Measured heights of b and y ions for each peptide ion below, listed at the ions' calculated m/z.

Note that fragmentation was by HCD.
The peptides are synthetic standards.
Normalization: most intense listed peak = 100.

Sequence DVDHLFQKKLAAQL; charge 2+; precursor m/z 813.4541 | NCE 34
{467.188, 100} = b4
{580.273, 65} = b5
{727.341, 28} = b6
{683.878, 25} = b12++
{855.400, 21} = b7
{648.893, 20} = y11++
{260.160, 17} = y2
{648.359, 17} = b11++
{612.840, 16} = b10++
{747.907, 16} = b13++
{1046.636, 16} = y9
{556.298, 13} = b9++
{643.414, 13} = y6
{215.103, 11} = b2
{983.495, 11} = b8
{771.509, 9} = y7
{1111.589, 8} = b9
{331.198, 7} = y3
{1159.720, 6} = y10
{132.102, 5} = y1
{1295.711, 5} = b11
{330.130, 4} = b3
{706.406, 4} = y12++
{755.941, 4} = y13++
{899.567, 4} = y8
{1366.748, 4} = b12
{515.319, 3} = y5
{1224.674, 3} = b10

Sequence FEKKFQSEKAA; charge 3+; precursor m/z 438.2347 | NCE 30
{518.793, 100} = y9++
{583.314, 63} = y10++
{161.092, 32} = y2
{277.118, 30} = b2
{505.262, 27} = y5
{576.806, 26} = b9++
{780.389, 21} = y7
{454.745, 20} = y8++
{289.187, 17} = y3
{908.484, 12} = y8
{633.320, 11} = y6
{512.759, 9} = b8++
{533.308, 9} = b4
{612.325, 9} = b10++
{418.230, 6} = y4
{1024.510, 6} = b8
{340.692, 4} = b5++
{680.377, 4} = b5
{404.721, 3} = b6++

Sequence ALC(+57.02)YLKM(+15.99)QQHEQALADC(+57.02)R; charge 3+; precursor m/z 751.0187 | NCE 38
{335.150, 100} = y2
{345.159, 26} = b3
{962.436, 23} = y8
{833.393, 22} = y7
{705.335, 19} = y6
{1099.495, 14} = y9
{634.298, 13} = y5
{521.214, 12} = y4
{185.128, 11} = b2
{175.119, 8} = y1
{450.177, 6} = y3
{508.222, 5} = b4
{550.251, 5} = y9++
{751.827, 4} = y12++
{1227.553, 4} = y10
{621.307, 3} = b5
{815.875, 3} = y13++
{1355.612, 3} = y11
{678.310, 2} = y11++
{709.831, 2} = b11++
{773.861, 2} = b12++
{872.417, 2} = y14++
{1024.495, 2} = b8
{1152.554, 2} = b9

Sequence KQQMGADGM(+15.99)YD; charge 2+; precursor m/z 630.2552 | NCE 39
{297.108, 100} = y2
{816.367, 55} = b8
{257.161, 27} = b2
{385.219, 27} = b3
{644.318, 23} = b6
{516.260, 18} = b4
{134.045, 14} = y1
{573.281, 14} = b5
{759.345, 14} = b7
{963.402, 9} = b9

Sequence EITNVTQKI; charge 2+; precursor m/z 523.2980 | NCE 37
{260.197, 100} = y2
{489.303, 62} = y4
{803.462, 44} = y7
{588.372, 27} = y5
{243.134, 23} = b2
{702.414, 21} = y6
{388.255, 18} = y3
{132.102, 11} = y1
{557.293, 4} = b5
{344.182, 3} = b3
{458.225, 2} = b4
{658.341, 1} = b6

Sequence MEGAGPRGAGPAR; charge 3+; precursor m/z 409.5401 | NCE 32
{483.765, 100} = y11++
{548.286, 80} = y12++
{175.119, 20} = y1
{528.289, 11} = y6
{419.736, 10} = y9++
{455.254, 7} = y10++
{261.090, 6} = b2
{400.230, 5} = y4
{391.225, 3} = y8++
{471.267, 3} = y5
{318.112, 2} = b3
{343.209, 2} = y3

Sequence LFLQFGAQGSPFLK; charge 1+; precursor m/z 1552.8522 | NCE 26
{648.372, 100} = y6
{1049.542, 99} = b10
{904.489, 81} = y9
{504.318, 80} = y4
{776.430, 64} = y7
{1051.557, 60} = y10
{591.350, 42} = y5
{905.488, 37} = b8
{847.467, 34} = y8
{777.429, 33} = b7
{1406.747, 32} = b13
{1179.616, 30} = y11
{1292.700, 30} = y12
{1293.663, 25} = b12
{962.509, 23} = b9
{649.371, 18} = b5
{502.302, 13} = b4
{374.244, 9} = b3
{706.392, 7} = b6
{1146.594, 7} = b11

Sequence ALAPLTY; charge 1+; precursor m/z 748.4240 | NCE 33
{493.266, 100} = y4
{283.129, 77} = y2
{185.128, 26} = b2
{256.166, 20} = b3
{564.303, 16} = y5
{182.081, 13} = y1
{353.218, 13} = b4
{396.213, 9} = y3
{466.302, 8} = b5

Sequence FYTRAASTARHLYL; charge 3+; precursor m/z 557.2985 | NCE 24
{688.365, 100} = b12++
{631.823, 42} = b11++
{295.165, 28} = y2
{769.897, 28} = b13++
{680.378, 16} = y12++
{132.102, 10} = y1
{761.910, 8} = y13++
{563.294, 6} = b10++
{311.139, 2} = b2
{701.409, 2} = y5
{772.446, 2} = y6
{355.685, 1} = b6++
{408.249, 1} = y3
{437.251, 1} = y7++
{480.767, 1} = y8++

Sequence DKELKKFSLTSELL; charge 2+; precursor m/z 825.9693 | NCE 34
{373.172, 100} = b3
{703.880, 79} = b12++
{245.186, 75} = y2
{244.129, 61} = b2
{486.256, 55} = b4
{760.422, 34} = b13++
{614.351, 29} = b5
{639.359, 29} = b11++
{1089.630, 25} = b9
{132.102, 23} = y1
{595.843, 23} = b10++
{742.446, 20} = b6
{889.514, 19} = b7
{545.319, 17} = b9++
{976.546, 15} = b8
{1190.678, 15} = b10
{1277.710, 9} = b11
{488.777, 7} = b8++
{1037.588, 7} = y9
{1165.683, 6} = y10
{1406.753, 6} = b12
{768.456, 5} = y13++